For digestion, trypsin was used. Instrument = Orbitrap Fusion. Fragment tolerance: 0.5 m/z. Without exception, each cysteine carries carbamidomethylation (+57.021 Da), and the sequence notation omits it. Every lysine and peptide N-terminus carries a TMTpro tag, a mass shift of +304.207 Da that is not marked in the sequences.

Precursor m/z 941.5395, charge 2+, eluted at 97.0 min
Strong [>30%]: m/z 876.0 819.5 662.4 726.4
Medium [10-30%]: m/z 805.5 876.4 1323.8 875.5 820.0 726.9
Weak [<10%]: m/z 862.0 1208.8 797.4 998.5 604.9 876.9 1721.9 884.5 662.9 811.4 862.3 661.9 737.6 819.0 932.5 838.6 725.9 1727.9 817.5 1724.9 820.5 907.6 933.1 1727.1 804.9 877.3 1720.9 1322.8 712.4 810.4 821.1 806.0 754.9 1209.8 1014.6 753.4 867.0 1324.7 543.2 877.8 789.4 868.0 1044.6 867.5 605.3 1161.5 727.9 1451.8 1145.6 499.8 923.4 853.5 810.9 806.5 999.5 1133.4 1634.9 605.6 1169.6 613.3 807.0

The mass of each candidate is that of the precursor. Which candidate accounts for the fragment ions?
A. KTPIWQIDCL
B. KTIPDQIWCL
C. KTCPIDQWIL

C fits best.

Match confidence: confident
Fragment ions:
ion	m/z
y7	884.5
b1	737.6
b2	838.6
b3	998.5
b5	1208.8
b5^2+	604.9
b6	1323.8
b6^2+	662.4
b7^2+	726.4
b8^2+	819.5
b9^2+	876.0
parent-18^2+	932.5
b3 isotope	999.5
b5 isotope	1209.8
b6 isotope	1324.7